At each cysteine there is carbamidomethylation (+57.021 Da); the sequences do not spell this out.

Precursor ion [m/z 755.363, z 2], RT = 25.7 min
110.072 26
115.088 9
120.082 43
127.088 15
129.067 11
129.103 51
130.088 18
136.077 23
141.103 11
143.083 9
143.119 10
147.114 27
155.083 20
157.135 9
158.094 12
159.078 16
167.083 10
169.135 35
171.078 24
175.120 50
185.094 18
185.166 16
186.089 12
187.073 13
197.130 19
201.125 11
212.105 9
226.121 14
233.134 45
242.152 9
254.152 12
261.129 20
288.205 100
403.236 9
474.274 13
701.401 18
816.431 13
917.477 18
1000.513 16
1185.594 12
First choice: M(ox)LGQM(ox)TDQVADLR (very strong)
PTMs: oxidation on M1 and oxidation on M5
Molecular formula: C60H104N18O23S2
Monoisotopic mass: 1508.6963 Da
Bond coverage: 8 of 12
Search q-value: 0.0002
Stretches of unproven order: M1-L2, G3-M5, Q8-V9
Labelled peaks: 158.094: y(1)-NH3, 175.120: y(1), 197.130: b(2)-CH4SO, 233.134: a(2), 254.152: b(3)-CH4SO, 261.129: b(2), 288.205: y(2), 403.236: y(3), 474.274: y(4), 701.401: y(6), 816.431: y(7), 917.477: y(8), 1000.513: y(9)-CH4SO, 1185.594: y(11)-CH4SO

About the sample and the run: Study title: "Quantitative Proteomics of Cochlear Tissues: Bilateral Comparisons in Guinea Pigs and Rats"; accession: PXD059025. Species in the dataset: Rattus norvegicus and Cavia porcellus. Conditions of this sample: run type: fraction series; material: cochlea (whole tissue); health: healthy; extract: SDS-PAGE in-gel trypsin digest; fraction: gel slice 2. Cleavage enzyme: trypsin. Instrument: Q Exactive (fragmentation by HCD).